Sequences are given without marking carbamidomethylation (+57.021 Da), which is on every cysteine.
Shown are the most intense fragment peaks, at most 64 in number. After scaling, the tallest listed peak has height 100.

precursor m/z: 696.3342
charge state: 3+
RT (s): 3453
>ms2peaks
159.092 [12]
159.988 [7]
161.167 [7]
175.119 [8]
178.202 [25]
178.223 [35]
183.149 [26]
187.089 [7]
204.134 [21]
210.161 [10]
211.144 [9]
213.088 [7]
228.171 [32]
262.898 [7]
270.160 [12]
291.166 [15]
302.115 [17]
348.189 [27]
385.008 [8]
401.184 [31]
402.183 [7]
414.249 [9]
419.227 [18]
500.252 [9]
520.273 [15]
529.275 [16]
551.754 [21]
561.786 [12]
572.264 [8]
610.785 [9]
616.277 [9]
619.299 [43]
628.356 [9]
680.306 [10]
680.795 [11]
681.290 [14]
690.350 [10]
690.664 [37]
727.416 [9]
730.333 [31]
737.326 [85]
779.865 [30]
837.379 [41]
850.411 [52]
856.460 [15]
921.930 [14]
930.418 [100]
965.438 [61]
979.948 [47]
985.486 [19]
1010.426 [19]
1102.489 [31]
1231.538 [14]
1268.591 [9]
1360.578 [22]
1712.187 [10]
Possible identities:
* KVWDVVEEHDIGCTAGSGK [0.99]
Formula: C89H139N25O31S | Mass error: +0.9 ppm | Bonds covered: 17 of 18 | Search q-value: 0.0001 | Source protein: Complement C3 (LOC714514, A0A5F7ZKP5) | Species: Macaca mulatta | Observed mass: 2085.981 Da | Order taken from the database: G18-K19
Fragment ions: 159.092 is imm. W | 204.134 is y2 | 210.161 is b2-18 | 211.144 is b2-17 | 228.171 is b2 | 291.166 is y3 | 302.115 is int. WD | 348.189 is y4 | 401.184 is int. VWD | 414.249 is b3 | 419.227 is y5 | 500.252 is int. VWDV | 520.273 is y6 | 529.275 is b4 | 551.754 is y11^2 | 561.786 is b9^2 | 610.785 is b10-17^2 | 616.277 is y12^2 | 619.299 is b10^2 | 628.356 is b5 | 680.306 is y7 | 680.795 is y13^2 | 681.290 is y13^2 iso1 | 690.664 is precursor-17^3 | 727.416 is b6 | 730.333 is y14^2 | 737.326 is y8 | 779.865 is y15^2 | 837.379 is y16^2 | 850.411 is y9 | 856.460 is b7 | 930.418 is y17^2 | 965.438 is y10 | 979.948 is y18^2 | 985.486 is b8 | 1102.489 is y11 | 1231.538 is y12 | 1360.578 is y13

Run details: The analysed material came from Macaca mulatta. Recorded for this sample: material: depleted plasma; health: cortical injury of primary motor cortex; time: 14 days after injury (before second infusion). Proteolysis was carried out with trypsin. Instrument used: Orbitrap Fusion Lumos. Fragmentation used: HCD.